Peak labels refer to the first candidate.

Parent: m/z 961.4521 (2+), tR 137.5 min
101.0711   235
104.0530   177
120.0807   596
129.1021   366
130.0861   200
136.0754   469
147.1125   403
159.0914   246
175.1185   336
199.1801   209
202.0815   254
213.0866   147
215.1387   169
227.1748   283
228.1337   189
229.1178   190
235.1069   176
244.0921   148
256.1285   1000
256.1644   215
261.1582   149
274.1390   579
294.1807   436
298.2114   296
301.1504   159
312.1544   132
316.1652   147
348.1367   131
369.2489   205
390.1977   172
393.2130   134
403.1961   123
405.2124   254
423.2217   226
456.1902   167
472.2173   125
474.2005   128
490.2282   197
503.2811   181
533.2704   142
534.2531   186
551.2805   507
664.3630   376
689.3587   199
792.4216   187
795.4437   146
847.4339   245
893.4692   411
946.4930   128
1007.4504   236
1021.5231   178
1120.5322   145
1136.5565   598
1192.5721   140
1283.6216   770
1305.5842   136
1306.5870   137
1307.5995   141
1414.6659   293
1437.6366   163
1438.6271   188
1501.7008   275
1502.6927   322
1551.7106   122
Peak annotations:
147.1125,y1+ +K
294.1807,y2+ +F
423.2217,y3+ +E
551.2805,y4+ +Q
664.3630,y5+ +I
792.4216,y6+ +Q
893.4692,y7+ +T
1021.5231,y8+ +Q
1136.5565,y9+ +D
1283.6216,y10+ +F
1414.6659,y11+ +M
1501.7008,y12+ +S
274.1390,b3+ +SSV
129.1021,y1-H2O+
130.0861,y1-NH3+
405.2124,y3-H2O+
533.2704,y4-H2O+
534.2531,y4-NH3+
256.1285,b3-H2O+
403.1961,b4-H2O+
490.2282,b5-H2O+
235.1069,internal-FS
244.0921,internal-DQ
101.0711,imm(Q)
104.0530,imm(M)
120.0807,imm(F)
1502.6927,y12+ iso1
Top hit: SSVFSMFDQTQIQEFK (0.99)
Modified residues: none
Theoretical neutral mass: 1920.8928 Da
Share of listed intensity explained: 57%
Backbone bonds with an ion: 13 of 15
Protein's organism: Homo sapiens

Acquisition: The sample was prepared from Homo sapiens. The fragments were produced by HCD.